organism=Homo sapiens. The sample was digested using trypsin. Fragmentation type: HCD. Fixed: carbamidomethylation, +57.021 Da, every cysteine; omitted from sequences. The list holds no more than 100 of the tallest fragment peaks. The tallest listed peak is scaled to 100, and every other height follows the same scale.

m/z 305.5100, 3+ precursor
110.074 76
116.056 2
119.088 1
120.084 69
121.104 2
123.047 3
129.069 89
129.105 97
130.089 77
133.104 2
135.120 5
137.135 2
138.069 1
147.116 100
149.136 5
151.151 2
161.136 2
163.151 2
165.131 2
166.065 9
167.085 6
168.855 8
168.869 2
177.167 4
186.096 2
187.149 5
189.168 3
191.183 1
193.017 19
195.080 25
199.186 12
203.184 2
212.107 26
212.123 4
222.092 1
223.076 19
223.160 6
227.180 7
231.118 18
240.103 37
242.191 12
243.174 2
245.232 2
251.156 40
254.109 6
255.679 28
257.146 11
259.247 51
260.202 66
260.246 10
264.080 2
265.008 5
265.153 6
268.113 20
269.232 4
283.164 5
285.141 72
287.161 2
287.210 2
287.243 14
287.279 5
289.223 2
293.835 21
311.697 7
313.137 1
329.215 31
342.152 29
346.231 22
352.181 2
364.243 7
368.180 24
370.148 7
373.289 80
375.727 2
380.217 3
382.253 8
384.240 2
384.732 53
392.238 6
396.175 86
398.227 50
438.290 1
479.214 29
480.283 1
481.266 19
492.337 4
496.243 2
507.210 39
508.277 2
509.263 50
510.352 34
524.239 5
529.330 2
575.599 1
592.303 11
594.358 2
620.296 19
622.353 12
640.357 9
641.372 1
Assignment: EQFHLLK, tentative
Measured neutral mass: 913.508 Da
Identified fragments: 110.074 imm. H, 120.084 imm. F, 240.103 b2-H2O, 243.174 y2-NH3